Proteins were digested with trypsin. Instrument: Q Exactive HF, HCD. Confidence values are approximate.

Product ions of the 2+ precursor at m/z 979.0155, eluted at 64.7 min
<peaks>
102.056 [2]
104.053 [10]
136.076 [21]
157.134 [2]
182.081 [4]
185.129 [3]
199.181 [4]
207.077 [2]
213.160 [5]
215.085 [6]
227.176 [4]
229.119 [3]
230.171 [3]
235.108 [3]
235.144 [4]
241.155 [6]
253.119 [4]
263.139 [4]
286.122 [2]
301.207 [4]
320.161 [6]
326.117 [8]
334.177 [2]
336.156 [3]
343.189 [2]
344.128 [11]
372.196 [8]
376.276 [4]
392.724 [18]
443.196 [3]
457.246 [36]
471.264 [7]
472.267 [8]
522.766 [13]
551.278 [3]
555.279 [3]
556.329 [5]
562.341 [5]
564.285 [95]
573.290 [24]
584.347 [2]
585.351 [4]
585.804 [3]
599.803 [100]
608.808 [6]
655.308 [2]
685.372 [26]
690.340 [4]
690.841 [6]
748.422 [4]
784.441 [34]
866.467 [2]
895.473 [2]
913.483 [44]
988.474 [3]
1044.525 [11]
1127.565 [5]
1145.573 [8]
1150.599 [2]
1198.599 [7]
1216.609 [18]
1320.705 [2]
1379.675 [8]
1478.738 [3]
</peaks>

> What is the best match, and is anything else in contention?
[TMT6plex]-APSAEVEMTAYVLLAY [high, 99%]

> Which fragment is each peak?
  182.08 y1
  253.12 y2
  301.21 b1
  556.33 b4
  685.37 b5
  784.44 b6
  913.48 b7
  1044.53 b8
  1145.57 b9
  1216.61 b10
  1379.68 b11
  1478.74 b12
  235.11 y2-H2O
  895.47 b7-H2O
  1127.57 b9-H2O
  1198.60 b10-H2O
  334.18 int(AYV)
  336.16 int(TAY)
  102.06 imm(E)
  104.05 imm(M)
  136.08 imm(Y)
  230.17 cleaved tag